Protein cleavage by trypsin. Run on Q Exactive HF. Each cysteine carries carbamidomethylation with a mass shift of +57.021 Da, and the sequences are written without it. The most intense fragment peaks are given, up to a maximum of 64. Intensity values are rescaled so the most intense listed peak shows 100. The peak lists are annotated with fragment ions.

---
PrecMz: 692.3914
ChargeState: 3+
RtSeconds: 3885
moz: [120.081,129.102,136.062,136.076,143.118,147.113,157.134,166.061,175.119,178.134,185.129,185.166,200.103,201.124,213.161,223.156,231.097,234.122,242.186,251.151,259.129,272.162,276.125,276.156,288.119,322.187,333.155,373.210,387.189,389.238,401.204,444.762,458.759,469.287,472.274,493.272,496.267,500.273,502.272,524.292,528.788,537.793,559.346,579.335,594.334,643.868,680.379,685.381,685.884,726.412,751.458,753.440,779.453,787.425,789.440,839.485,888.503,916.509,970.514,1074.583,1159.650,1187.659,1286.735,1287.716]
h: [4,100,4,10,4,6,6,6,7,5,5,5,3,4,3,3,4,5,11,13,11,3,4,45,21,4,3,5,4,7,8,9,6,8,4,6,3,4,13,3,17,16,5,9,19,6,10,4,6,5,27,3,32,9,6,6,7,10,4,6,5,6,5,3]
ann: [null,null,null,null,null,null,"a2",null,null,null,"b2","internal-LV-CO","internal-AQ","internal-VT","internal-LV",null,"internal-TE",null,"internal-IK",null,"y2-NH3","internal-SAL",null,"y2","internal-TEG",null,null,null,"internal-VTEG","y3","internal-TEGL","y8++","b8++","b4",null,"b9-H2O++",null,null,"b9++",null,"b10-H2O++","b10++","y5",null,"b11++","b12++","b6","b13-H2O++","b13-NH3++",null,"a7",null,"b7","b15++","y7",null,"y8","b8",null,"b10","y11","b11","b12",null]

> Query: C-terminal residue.
Glutamate (E).

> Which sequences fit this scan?
1. IAQRPNVHSALVTEGLIKE (confident)

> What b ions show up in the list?
b2, b4, b6, b7, b8, b9, b10, b11, b12 and b15.

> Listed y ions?
y2, y3, y5, y7, y8 and y11.

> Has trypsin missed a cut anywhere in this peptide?
1 missed: after K18.

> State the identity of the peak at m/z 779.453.
At m/z 779.453 the ion is b7, which denotes the first 7 residues (IAQRPNV), charge 1+.